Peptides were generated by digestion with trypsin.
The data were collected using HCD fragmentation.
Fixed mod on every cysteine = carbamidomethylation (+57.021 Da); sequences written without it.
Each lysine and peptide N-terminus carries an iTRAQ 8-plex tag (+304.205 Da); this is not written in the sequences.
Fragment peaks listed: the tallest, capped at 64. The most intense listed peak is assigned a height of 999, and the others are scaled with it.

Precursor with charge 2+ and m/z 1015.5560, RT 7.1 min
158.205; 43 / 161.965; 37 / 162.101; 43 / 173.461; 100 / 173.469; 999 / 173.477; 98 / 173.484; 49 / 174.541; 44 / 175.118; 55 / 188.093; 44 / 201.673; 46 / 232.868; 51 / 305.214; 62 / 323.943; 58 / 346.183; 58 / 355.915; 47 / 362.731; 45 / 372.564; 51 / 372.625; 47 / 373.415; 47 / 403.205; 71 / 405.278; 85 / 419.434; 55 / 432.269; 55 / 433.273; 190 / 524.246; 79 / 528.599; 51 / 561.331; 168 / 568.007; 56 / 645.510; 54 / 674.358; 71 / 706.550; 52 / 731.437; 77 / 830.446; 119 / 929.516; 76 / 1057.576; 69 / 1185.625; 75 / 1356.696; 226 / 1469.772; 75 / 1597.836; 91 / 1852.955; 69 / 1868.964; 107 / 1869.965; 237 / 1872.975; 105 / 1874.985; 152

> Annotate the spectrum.
| m/z | ion |
|---|---|
| 175.118 | y1 |
| 346.183 | y3 |
| 403.205 | y4 |
| 674.358 | y7 |
| 830.446 | y9 |
| 929.516 | y10 |
| 1057.576 | y11 |
| 1185.625 | y12 |
| 1356.696 | y14 |
| 1469.772 | y15 |
| 1597.836 | y16 |
| 433.273 | b1 |
| 561.331 | b2 |
| 731.437 | b4 |
| 405.278 | a1 |
| 305.214 | cleaved tag |

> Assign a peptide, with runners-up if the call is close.
1. QQLGNQQVGVVATGNGR (very strong, 99%)

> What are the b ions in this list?
b1, b2 and b4.

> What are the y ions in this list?
y1, y3, y4, y7, y9, y10, y11, y12, y14, y15 and y16.

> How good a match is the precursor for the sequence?
The theoretical m/z is 1015.5559, which gives an error of +0.1 ppm.